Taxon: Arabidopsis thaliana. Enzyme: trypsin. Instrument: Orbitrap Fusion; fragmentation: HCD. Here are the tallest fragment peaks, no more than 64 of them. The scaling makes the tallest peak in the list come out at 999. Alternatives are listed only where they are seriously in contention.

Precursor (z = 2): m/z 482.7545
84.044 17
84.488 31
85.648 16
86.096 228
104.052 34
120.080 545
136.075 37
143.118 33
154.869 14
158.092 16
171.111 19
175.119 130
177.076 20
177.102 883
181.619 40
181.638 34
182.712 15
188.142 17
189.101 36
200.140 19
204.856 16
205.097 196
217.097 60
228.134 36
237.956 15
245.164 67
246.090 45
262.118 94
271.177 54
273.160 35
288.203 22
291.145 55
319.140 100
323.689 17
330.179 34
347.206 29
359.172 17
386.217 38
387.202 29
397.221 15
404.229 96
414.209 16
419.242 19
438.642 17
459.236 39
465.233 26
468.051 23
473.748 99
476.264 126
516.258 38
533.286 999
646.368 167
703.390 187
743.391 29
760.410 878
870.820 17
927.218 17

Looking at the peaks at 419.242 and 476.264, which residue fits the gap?
The spacing of 57.022 matches glycine (G), whose residue mass is 57.021.

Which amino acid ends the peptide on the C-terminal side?
Arginine (R)

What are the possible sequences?
GFGGIGGMLR
Assignment confidence: confident

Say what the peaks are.
86.096 [Imm-L/I] | 104.052 [Imm-M] | 120.080 [Imm-F] | 143.118 [internal GI-CO] | 158.092 [y(1)-NH3] | 171.111 [internal GI] | 175.119 [y(1)] | 177.102 [a(2)] | 205.097 [b(2)] | 228.134 [internal GGI] | 246.090 [internal GGM] | 262.118 [b(3)] | 271.177 [y(2)-NH3] | 288.203 [y(2)] | 291.145 [a(4)] | 319.140 [b(4)] | 323.689 [y(6)++] | 359.172 [internal IGGM] | 414.209 [b(5)-H2O] | 419.242 [y(3)] | 459.236 [y(4)-NH3] | 473.748 [parent-H2O++] | 476.264 [y(4)] | 516.258 [y(5)-NH3] | 533.286 [y(5)] | 646.368 [y(6)] | 703.390 [y(7)] | 743.391 [y(8)-NH3] | 760.410 [y(8)]

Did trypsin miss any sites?
None were missed.

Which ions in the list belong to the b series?
b2, b3 and b4.